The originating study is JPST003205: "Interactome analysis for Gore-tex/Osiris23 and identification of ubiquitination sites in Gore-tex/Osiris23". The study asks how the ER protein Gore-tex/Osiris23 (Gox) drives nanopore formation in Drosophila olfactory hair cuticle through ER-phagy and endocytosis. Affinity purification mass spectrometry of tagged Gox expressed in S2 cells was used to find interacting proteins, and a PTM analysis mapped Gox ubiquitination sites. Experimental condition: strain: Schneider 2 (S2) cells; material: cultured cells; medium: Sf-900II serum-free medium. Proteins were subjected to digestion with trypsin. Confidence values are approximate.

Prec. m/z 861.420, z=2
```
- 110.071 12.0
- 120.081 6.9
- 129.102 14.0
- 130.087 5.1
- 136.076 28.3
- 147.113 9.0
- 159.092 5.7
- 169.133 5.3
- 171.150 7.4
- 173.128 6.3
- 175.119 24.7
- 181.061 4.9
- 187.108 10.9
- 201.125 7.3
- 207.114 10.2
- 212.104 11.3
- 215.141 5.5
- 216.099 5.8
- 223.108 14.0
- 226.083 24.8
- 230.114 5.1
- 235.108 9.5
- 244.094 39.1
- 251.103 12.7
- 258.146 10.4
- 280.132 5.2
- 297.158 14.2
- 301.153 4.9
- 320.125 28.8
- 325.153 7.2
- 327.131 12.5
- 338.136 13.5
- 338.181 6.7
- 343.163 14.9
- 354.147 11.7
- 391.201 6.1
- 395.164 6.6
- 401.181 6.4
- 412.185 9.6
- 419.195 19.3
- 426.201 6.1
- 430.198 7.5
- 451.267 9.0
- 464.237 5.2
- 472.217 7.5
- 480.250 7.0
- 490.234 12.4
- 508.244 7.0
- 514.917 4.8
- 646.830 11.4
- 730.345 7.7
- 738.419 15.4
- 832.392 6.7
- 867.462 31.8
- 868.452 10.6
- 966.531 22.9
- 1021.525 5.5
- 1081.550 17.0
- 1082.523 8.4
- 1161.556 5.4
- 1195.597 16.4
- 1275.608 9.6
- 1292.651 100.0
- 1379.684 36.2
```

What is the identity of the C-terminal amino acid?
R, arginine.

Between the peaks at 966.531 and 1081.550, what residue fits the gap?
The gap equals 115.019 and corresponds to aspartate (D), which has a residue mass of 115.027.

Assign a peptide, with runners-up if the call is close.
- ENVSPNDVESSILYR (99%)

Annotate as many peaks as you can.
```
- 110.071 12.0 unassigned
- 120.081 6.9 unassigned
- 129.102 14.0 unassigned
- 130.087 5.1 unassigned
- 136.076 28.3 imm. Y
- 147.113 9.0 unassigned
- 159.092 5.7 unassigned
- 169.133 5.3 unassigned
- 171.150 7.4 unassigned
- 173.128 6.3 int SI-CO
- 175.119 24.7 y1+
- 181.061 4.9 unassigned
- 187.108 10.9 int VS
- 201.125 7.3 int SI
- 207.114 10.2 unassigned
- 212.104 11.3 int PN
- 215.141 5.5 unassigned
- 216.099 5.8 a2+
- 223.108 14.0 unassigned
- 226.083 24.8 b2-H2O+
- 230.114 5.1 unassigned
- 235.108 9.5 unassigned
- 244.094 39.1 b2+
- 251.103 12.7 unassigned
- 258.146 10.4 unassigned
- 280.132 5.2 unassigned
- 297.158 14.2 unassigned
- 301.153 4.9 int NVS
- 320.125 28.8 unassigned
- 325.153 7.2 b3-H2O+
- 327.131 12.5 int PND
- 338.136 13.5 unassigned
- 338.181 6.7 y2+
- 343.163 14.9 b3+
- 354.147 11.7 unassigned
- 391.201 6.1 unassigned
- 395.164 6.6 unassigned
- 401.181 6.4 unassigned
- 412.185 9.6 b4-H2O+
- 419.195 19.3 unassigned
- 426.201 6.1 int PNDV
- 430.198 7.5 b4+
- 451.267 9.0 y3+
- 464.237 5.2 unassigned
- 472.217 7.5 unassigned
- 480.250 7.0 unassigned
- 490.234 12.4 unassigned
- 508.244 7.0 unassigned
- 514.917 4.8 unassigned
- 646.830 11.4 y11++
- 730.345 7.7 unassigned
- 738.419 15.4 y6+
- 832.392 6.7 unassigned
- 867.462 31.8 y7+
- 868.452 10.6 unassigned
- 966.531 22.9 y8+
- 1021.525 5.5 unassigned
- 1081.550 17.0 y9+
- 1082.523 8.4 unassigned
- 1161.556 5.4 unassigned
- 1195.597 16.4 y10+
- 1275.608 9.6 unassigned
- 1292.651 100.0 y11+
- 1379.684 36.2 y12+
```

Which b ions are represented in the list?
b2, b3 and b4.